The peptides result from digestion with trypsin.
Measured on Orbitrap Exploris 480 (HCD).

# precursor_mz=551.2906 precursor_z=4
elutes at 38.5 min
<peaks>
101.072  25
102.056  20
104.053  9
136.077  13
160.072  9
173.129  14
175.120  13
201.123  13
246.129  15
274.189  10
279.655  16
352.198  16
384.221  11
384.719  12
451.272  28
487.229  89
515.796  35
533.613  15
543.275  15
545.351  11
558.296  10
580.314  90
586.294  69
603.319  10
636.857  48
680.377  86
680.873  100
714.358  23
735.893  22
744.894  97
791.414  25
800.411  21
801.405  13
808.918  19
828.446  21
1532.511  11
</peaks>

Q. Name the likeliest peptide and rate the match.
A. NRSEVQESLEEVLNRFPR
Probability: 0.99

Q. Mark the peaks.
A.
* 101.072 = immonium Q
* 102.056 = immonium E
* 136.077 = b2²⁺
* 173.129 = internal-SL-CO
* 175.120 = y1
* 201.123 = internal-SL
* 451.272 = y7²⁺
* 487.229 = b4
* 515.796 = y8²⁺
* 558.296 = a5
* 580.314 = y9²⁺
* 586.294 = b5
* 636.857 = y10²⁺
* 680.377 = y11²⁺
* 680.873 = y11²⁺ iso1
* 714.358 = b6
* 735.893 = y12-H2O²⁺
* 744.894 = y12²⁺
* 800.411 = y13-NH3²⁺
* 808.918 = y13²⁺

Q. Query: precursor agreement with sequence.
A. The m/z should be 551.2870 in theory, so the error is +6.5 ppm.